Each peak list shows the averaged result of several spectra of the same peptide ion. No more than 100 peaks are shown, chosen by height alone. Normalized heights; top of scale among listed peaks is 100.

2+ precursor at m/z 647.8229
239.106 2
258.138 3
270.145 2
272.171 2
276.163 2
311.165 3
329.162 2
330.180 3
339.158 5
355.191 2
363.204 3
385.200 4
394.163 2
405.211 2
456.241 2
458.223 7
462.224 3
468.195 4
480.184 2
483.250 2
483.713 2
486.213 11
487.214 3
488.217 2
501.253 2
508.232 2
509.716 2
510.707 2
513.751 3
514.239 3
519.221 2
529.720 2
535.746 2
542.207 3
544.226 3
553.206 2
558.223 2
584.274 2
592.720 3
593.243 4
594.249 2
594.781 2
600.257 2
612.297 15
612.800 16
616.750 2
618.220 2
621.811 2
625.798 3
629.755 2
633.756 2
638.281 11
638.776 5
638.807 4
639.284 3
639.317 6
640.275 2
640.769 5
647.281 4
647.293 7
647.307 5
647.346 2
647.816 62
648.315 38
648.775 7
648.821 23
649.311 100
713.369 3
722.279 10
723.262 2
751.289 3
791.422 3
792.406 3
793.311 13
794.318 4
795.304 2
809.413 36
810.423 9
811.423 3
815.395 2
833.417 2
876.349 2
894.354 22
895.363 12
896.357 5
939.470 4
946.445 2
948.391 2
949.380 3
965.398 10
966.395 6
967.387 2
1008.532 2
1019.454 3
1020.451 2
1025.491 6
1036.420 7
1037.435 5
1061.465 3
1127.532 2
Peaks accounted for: prec^2 647.82 | prec^2 iso1 648.32 | y7 809.41 | prec^2 iso2 648.82 | y11^2 iso1 612.80 | y11^2 612.30 | b5 486.21 | y7 iso1 810.42 | a5 458.22 | y9 1025.49 | prec-H2O^2 iso1 639.32 | b4-H2O 339.16 | prec-H2O^2 638.81 | b5-H2O 468.20 | y4 462.22 | y7 iso2 811.42 | b10 1019.45 | y7-H2O 791.42 | b5 iso1 487.21 | y7-NH3 792.41 | b8 833.42 | y3 405.21 | b10 iso1 1020.45 | y2 276.16 | b5 iso2 488.22 | b3 270.15 | b8-H2O 815.40
Proposed peptides:
#1 APTSEPHLGETR (prob. 0.99)
Elemental formula: C54H87N17O20
Monoisotopic mass: 1293.6313 Da
Share of listed intensity explained: 43%

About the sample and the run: The sample under study is from Zea mays. The spectra were recorded with CID fragmentation.